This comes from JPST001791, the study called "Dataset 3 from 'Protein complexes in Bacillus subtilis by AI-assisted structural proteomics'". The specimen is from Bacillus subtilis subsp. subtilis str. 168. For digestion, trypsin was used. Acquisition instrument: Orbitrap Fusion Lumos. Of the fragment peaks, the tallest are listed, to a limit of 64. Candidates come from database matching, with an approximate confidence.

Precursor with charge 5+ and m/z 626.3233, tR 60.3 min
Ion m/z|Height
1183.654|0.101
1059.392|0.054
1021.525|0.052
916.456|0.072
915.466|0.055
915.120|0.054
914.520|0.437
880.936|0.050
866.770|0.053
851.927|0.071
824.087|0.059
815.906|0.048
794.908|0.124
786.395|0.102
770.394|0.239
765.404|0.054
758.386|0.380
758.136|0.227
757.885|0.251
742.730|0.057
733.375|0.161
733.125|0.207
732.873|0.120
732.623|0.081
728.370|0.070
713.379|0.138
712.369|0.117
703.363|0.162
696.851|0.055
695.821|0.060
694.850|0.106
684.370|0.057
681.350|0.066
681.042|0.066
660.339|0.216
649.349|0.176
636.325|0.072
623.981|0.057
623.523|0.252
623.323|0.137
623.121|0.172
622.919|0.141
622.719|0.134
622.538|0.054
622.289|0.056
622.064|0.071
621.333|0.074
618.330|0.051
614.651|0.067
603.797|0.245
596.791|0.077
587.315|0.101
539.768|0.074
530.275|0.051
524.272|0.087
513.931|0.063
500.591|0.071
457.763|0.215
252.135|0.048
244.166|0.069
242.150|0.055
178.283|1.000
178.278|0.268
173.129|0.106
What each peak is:
* 244.166 = y2 +PK
* 587.315 = y6
* 649.349 = y12 2+
* 713.379 = y13 2+ +Q
* 794.908 = y14 2+ +Y
* 530.275 = y14 3+
* 880.936 = y16 2+ +GD
* 1021.525 = y19 2+ +PAL
* 681.350 = y19 3+
* 684.370 = b13 2+
* 770.394 = b15 2+ +GD
* 513.931 = b15 3+
* 851.927 = b16 2+ +Y
* 786.395 = b21 3+
* 824.087 = b22 3+ +I
* 866.770 = b24 3+ +AG
* 173.129 = a2
* 622.719 = precursor-H2O 5+
* 622.919 = precursor-NH3 5+
* 242.150 = int ALG
* 623.121 = precursor-NH3 5+ iso1
* 623.323 = precursor-NH3 5+ iso2
* 623.523 = precursor-NH3 5+ iso3
Call: VTGKLDFTSHPALGDYQFLHEIAGNATPK
P(correct): 90%
Molecular formula: C142H215N37O43 | Mass error: +0.9 ppm | Share of listed intensity explained: 30% | Bond coverage: 10 of 28 | Organism: Bacillus subtilis | Order taken from the database: V1-H10, P11-L13, G14-D15, F18-E21, N25-T27, P28-K29